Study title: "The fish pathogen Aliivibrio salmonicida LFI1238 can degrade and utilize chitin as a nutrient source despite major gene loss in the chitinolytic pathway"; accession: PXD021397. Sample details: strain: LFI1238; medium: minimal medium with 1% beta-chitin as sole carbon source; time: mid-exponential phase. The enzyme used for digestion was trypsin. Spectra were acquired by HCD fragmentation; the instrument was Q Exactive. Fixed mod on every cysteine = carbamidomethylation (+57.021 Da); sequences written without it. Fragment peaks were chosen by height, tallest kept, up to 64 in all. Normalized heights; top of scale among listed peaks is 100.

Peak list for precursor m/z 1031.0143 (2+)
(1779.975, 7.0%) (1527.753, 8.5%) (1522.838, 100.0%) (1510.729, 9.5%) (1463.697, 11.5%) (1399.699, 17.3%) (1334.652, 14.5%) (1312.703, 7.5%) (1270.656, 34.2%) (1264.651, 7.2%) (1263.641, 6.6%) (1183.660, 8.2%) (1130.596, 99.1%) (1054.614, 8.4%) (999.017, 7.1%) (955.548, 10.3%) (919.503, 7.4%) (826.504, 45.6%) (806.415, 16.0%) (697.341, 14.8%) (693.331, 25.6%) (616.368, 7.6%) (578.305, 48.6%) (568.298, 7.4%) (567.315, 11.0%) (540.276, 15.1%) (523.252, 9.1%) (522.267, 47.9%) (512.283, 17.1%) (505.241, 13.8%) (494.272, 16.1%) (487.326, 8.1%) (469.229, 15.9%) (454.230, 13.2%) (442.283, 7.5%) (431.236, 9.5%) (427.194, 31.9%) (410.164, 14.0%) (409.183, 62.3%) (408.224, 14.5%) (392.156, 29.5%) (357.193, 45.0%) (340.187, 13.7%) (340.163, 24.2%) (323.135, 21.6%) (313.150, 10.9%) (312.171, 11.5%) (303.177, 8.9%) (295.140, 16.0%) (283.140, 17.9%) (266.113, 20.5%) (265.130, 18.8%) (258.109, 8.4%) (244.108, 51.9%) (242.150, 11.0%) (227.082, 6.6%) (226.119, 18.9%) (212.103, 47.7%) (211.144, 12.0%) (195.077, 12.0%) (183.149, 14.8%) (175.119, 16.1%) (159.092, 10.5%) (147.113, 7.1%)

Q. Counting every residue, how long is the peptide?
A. Its length is 17 residues.

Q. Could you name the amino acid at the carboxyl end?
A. It is arginine (R).

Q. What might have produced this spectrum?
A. WGLLQEGM[Oxidation]PNLLDFQQR
Posterior probability: 99%

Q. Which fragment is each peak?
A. 159.09 W immonium, 175.12 y1, 244.11 b2, 303.18 y2, 357.19 b3, 431.24 y3, 578.31 y4, 693.33 y5, 806.42 y6, 919.50 y7, 999.02 precursor-CH4SO^2, 1130.60 y9, 1270.66 y11-CH4SO, 1334.65 y11, 1399.70 y12-CH4SO, 1463.70 y12, 1527.75 y13-CH4SO
Likely interfering peptide: NPAGSIPLEEVEPIENILK/2 at m/z 1031.56, with 147.11 y1, 212.10 b2, 283.14 b3, 340.16 b4, 427.19 b5, 487.33 y4, 540.28 b6, 616.37 y5, 826.50 y7, 955.55 y8, 1054.61 y9, 1183.66 y10, 1312.70 y11, 1522.84 y13, 1779.98 y16